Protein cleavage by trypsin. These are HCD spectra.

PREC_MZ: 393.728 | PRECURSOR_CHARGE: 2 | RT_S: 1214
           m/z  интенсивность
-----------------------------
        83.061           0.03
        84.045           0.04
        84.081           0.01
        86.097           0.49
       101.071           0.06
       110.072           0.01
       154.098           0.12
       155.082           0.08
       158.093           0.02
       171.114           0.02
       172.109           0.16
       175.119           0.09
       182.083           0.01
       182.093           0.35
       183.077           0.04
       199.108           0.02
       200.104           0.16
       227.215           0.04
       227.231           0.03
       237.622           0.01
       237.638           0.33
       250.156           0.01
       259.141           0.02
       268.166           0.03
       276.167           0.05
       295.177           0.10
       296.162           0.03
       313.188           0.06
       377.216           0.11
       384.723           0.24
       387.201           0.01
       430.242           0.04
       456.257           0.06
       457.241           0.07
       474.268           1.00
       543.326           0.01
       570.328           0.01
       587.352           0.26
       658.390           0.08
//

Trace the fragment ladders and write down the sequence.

The precursor m/z of 393.728 at charge 2+ translates to a neutral mass of 785.441 Da.

The y ions, taken from the C-terminus, build up from water plus a proton (19.018):
y1 175.119: +156.101 = R
y2 276.167: +101.048 = T
y3 377.216: +101.049 = T
y4 474.268: +97.052 = P
y5 587.352: +113.084 = L/I
y6 658.390: +71.038 = A
From the last y ion up to MH+: 128.06 = Q

b series, read from the N-terminus, starting from a proton (1.007):
b2 200.104: +199.097 = perhaps A + Q (order unknown)
b3 313.188: +113.084 = L/I

The match is QAIPTTR (calculated mass 785.440 Da). Caveat: nothing in these steps tells L from I.

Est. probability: 99%
Assigned peaks: 175.119: y1; 276.167: y2; 377.216: y3; 474.268: y4; 237.638: y4(2+); 587.352: y5; 658.390: y6; 200.104: b2; 313.188: b3; 158.093: y1-NH3; 259.141: y2-NH3; 456.257: y4-H2O; 457.241: y4-NH3; 570.328: y5-NH3; 182.093: b2-H2O; 183.077: b2-NH3; 295.177: b3-H2O; 296.162: b3-NH3; 101.071: a1; 172.109: a2; 384.723: parent-H2O(2+); 171.114: int(PT-CO); 199.108: int(PT); 84.045: imm(Q-NH3); 86.097: imm(L/I)